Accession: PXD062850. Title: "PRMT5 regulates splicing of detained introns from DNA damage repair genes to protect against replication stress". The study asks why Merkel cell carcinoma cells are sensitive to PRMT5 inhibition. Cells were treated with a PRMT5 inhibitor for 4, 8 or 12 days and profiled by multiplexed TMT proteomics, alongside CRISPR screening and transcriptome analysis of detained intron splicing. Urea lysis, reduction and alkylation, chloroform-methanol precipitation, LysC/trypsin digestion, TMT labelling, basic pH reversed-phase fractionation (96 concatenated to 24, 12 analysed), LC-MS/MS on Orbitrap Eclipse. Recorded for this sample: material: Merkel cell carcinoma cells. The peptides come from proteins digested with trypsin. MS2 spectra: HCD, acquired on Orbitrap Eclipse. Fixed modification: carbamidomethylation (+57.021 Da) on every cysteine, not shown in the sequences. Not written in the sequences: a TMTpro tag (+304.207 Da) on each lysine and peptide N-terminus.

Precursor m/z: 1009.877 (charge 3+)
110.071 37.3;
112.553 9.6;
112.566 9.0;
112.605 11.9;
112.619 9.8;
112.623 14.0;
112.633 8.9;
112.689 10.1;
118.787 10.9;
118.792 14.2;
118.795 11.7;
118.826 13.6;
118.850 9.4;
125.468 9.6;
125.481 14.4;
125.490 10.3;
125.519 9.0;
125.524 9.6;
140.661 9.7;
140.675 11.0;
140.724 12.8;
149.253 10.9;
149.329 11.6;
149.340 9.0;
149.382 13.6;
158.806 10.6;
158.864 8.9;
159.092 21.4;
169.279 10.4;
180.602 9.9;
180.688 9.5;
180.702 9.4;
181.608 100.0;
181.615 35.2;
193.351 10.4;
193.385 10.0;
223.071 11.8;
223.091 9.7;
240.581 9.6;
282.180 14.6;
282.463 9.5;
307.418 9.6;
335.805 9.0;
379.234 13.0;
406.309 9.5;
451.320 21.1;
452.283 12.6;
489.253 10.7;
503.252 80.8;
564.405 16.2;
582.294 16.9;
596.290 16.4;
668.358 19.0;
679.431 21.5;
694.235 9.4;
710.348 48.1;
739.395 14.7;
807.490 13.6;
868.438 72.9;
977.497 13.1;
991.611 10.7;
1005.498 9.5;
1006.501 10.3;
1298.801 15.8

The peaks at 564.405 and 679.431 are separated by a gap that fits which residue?
The spacing comes out at 115.026. That corresponds to aspartate (D), residue mass 115.027.

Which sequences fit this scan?
FSEAEHWLDYFPPLAIQDLK
Match probability: 99%

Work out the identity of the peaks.
y1 +K = 451.320 | y2 +L = 564.405 | y3 +D = 679.431 | y4 +Q = 807.490 | y6 +AI = 991.611 | y9 +PPL = 1298.801 | b1 +F = 452.283 | b3 +SE = 668.358 | b4 +A = 739.395 | b5 +E = 868.438 | b6 +H = 1005.498 | b6^2 = 503.252 | b7^2 +W = 596.290 | b9^2 +LD = 710.348 | a6 = 977.497 | internal PLA = 282.180 | internal PPLA = 379.234 | immonium H = 110.071 | immonium W = 159.092 | b6+i = 1006.501

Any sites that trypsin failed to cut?
There are none.